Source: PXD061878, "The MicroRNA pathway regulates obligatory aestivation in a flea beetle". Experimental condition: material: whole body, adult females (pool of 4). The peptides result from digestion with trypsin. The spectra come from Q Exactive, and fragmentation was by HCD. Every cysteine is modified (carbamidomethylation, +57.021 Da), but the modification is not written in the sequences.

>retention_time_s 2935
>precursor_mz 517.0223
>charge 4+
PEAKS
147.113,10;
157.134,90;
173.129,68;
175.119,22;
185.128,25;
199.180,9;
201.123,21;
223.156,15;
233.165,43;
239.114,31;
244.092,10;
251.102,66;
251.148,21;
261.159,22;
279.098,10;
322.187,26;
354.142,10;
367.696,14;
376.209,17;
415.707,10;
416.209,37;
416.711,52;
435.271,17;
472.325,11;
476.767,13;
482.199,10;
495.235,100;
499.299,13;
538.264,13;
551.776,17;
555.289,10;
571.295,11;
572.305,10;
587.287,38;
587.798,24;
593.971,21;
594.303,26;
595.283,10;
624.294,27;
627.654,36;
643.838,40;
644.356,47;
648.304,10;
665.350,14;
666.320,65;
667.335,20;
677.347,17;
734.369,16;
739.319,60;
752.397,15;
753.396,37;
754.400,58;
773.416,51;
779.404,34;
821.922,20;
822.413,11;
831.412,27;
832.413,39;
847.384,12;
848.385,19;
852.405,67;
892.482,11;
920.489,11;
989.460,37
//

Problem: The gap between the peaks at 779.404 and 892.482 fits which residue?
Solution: Observed difference: 113.078. Matching residue: leucine or isoleucine (L/I). Residue mass: 113.084.

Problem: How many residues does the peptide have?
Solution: The peptide is 18 residues long.

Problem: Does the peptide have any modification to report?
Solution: No, none to report.

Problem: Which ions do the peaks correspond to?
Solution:
* 495.235 = y8(2+)
* 157.134 = a2
* 852.405 = y7
* 666.320 = b6
* 739.319 = y6
* 643.838 = y11(2+)
* 989.460 = y8
* 627.654 = y16(3+)
* 779.404 = b7
* 239.114 = int. TH
* 624.294 = y5
* 594.303 = y15(3+)+i
* 322.187 = int. AIH
* 185.128 = b2
* 175.119 = y1
* 593.971 = y15(3+)
* 251.148 = int. IH
* 821.922 = y14(2+)
* 435.271 = int. IAIH
* 551.776 = y9(2+)
* 223.156 = int. IH-CO
* 665.350 = y17(3+)
* 538.264 = b5
* 892.482 = b8
* 244.092 = int. DQ
* 482.199 = int. THDQ
* 354.142 = int. THD
* 648.304 = b6-H2O

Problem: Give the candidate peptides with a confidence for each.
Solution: ALTHDQIIAIHIDNGFMR
Posterior probability: 99%
Also possible: none close

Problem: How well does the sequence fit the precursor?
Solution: theoretical_mz=517.0216; error=+1.3 ppm.